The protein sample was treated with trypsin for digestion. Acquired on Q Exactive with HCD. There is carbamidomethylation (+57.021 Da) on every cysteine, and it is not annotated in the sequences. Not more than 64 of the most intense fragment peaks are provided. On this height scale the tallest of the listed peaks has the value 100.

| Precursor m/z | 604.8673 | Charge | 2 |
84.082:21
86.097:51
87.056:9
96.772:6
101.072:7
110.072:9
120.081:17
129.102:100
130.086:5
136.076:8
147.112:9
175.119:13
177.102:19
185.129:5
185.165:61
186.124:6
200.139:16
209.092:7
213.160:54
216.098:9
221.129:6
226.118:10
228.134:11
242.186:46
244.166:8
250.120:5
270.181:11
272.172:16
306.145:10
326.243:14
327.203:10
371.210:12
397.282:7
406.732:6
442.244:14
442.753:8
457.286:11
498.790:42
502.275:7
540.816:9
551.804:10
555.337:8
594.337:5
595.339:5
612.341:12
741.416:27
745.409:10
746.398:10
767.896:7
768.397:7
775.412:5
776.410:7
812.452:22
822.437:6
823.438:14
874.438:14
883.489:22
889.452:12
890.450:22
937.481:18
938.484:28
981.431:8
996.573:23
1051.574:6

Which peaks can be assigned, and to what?
y_1+ +K at 147.112, y_2+ +P at 244.166, y_4+ +GR at 457.286, y_6+ +HF at 741.416, y_6++ at 371.210, y_7+ +A at 812.452, y_7++ at 406.732, y_8+ +A at 883.489, y_8++ at 442.244, y_9+ +L at 996.573, y_9++ at 498.790, y_10++ +L at 555.337, b_2+ +VL at 213.160, b_3+ +L at 326.243, b_4+ +A at 397.282, y_1-H2O+ at 129.102, y_1-NH3+ at 130.086, a_2+ at 185.165, internal LA at 185.129, immonium K-NH3 at 84.082, immonium L/I at 86.097, immonium H at 110.072, immonium F at 120.081

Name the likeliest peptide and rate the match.
VLLAAHFGRPK (prob. 0.99)

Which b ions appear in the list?
b2, b3 and b4.

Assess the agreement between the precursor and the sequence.
Calculated m/z: 604.8668; error: +0.9 ppm.

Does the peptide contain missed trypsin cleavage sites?
No site was missed.

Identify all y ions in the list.
y1, y2, y4, y6, y7, y8, y9 and y10.